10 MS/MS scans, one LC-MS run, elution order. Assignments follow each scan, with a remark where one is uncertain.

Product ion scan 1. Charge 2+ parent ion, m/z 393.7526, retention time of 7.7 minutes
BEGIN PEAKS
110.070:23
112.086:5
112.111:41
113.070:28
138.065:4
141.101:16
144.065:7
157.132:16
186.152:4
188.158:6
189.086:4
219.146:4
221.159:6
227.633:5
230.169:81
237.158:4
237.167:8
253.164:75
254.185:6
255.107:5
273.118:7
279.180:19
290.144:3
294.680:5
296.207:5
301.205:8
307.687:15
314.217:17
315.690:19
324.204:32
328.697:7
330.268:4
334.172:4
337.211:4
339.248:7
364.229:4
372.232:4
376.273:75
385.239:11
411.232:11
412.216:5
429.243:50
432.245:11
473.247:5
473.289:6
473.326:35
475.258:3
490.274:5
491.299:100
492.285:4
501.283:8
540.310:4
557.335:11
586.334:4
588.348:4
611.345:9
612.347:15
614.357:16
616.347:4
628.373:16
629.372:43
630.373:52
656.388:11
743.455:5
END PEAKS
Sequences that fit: unknown

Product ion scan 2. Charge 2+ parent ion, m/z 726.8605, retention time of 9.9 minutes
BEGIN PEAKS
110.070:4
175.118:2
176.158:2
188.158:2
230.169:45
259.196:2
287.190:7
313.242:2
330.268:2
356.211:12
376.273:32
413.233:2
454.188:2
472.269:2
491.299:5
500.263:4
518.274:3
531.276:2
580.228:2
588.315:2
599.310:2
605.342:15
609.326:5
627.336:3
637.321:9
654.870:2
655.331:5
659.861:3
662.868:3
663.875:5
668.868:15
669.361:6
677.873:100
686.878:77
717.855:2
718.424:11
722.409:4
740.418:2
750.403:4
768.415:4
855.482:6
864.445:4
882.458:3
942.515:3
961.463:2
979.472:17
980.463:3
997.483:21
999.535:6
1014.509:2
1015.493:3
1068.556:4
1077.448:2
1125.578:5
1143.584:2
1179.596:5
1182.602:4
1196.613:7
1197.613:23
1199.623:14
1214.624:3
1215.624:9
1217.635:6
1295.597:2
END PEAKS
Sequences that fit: unassigned

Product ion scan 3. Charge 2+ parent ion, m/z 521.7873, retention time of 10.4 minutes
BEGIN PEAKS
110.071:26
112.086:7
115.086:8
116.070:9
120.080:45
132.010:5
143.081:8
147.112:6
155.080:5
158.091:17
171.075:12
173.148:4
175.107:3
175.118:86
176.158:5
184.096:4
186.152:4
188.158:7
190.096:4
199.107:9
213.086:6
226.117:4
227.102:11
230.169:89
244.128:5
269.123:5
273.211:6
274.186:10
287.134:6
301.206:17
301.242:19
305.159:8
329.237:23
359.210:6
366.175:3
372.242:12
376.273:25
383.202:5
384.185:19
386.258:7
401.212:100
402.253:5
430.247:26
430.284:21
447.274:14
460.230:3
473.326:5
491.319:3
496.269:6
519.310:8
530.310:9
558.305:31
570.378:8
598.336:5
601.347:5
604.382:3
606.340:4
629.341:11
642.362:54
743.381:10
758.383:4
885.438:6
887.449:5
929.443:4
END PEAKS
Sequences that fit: no reliable match

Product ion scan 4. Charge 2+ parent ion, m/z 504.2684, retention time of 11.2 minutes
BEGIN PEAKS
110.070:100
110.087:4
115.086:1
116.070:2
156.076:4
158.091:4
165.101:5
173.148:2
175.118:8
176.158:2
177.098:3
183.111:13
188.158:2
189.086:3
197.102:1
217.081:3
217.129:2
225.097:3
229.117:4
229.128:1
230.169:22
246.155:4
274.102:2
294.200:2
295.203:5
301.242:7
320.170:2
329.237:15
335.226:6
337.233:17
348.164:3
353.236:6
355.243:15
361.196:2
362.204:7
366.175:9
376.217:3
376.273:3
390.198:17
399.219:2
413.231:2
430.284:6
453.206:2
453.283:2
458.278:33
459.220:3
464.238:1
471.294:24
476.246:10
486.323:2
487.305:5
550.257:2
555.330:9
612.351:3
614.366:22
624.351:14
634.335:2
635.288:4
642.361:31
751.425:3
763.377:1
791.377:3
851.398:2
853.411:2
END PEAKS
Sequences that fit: not identified

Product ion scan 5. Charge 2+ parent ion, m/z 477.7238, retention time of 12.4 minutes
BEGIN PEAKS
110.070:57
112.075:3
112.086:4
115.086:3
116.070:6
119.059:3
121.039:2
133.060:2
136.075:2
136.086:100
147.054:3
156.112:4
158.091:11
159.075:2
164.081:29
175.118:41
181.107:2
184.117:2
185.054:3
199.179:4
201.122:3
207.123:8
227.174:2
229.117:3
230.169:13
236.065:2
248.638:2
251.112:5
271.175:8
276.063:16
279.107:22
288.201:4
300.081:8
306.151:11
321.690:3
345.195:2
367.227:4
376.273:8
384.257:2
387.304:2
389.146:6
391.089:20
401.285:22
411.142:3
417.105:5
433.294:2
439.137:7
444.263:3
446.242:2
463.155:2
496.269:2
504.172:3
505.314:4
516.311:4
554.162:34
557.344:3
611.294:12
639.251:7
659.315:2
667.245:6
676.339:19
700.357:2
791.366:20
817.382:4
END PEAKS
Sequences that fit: not identified

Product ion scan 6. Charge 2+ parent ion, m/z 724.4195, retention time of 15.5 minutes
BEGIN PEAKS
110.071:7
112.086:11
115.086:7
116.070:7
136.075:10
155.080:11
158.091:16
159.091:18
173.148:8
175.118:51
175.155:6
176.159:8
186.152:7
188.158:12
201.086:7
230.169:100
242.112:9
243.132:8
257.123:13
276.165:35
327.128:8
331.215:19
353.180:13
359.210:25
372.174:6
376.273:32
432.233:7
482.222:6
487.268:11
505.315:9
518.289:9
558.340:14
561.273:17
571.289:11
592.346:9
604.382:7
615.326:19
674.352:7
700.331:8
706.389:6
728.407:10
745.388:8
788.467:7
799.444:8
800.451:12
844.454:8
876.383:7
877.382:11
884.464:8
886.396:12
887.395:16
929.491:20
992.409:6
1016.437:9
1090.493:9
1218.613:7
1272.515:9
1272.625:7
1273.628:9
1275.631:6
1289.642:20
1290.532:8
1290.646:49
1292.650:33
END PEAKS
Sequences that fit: {"[TMT6plex]-EVSEAVVEK[TMT6plex]": "85%", "something else": "15%"}
Chemical formula: C58[13C]8H112N12[15N]2O21
Backbone bonds with an ion: 6 of 8
Matched peaks:
y1 376.273
y2 505.315
y3 604.382
b1 359.210
b4 674.352
b5 745.388
b6 844.454
y7-NH3++ 487.268
a1 331.215
cleaved tag 230.169

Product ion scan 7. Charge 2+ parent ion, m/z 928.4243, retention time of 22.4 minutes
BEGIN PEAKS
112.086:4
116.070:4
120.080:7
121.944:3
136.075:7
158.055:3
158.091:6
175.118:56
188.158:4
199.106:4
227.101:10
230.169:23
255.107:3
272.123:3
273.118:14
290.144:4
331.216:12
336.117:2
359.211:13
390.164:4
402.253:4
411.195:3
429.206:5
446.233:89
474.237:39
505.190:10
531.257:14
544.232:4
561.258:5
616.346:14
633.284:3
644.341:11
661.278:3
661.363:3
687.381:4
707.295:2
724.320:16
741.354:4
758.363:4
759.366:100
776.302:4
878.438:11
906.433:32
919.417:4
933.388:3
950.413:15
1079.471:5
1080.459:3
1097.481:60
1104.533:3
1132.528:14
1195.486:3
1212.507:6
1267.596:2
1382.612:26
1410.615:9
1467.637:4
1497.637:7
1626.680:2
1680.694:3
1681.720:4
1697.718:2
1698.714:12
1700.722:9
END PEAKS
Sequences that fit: not identified

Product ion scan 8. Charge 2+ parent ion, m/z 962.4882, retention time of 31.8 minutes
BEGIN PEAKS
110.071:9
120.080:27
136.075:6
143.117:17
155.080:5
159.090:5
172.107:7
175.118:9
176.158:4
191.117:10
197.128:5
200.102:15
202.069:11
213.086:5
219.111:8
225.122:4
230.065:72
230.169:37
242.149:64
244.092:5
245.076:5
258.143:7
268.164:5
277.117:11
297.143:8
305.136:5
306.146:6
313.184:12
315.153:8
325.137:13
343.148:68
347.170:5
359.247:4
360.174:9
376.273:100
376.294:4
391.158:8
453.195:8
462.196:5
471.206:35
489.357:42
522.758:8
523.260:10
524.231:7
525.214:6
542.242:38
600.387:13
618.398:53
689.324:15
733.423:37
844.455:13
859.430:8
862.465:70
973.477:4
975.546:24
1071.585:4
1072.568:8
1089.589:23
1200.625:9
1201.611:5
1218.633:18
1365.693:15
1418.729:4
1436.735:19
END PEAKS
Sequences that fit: unknown

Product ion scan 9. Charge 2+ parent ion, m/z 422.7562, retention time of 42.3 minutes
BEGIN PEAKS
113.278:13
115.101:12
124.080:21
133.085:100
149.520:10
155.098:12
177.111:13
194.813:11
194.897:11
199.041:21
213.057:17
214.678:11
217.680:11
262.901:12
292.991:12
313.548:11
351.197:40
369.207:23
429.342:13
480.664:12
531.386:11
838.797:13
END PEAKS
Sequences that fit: unknown

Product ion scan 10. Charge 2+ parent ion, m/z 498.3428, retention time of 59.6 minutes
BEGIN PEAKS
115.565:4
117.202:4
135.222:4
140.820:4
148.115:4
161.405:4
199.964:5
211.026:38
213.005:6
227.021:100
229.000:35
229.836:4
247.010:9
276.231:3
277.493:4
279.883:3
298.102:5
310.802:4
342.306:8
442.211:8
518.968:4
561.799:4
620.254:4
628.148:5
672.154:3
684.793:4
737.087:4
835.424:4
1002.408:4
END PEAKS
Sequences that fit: no confident match

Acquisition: The proteins underwent trypsin digestion. Precursors were fragmented using HCD.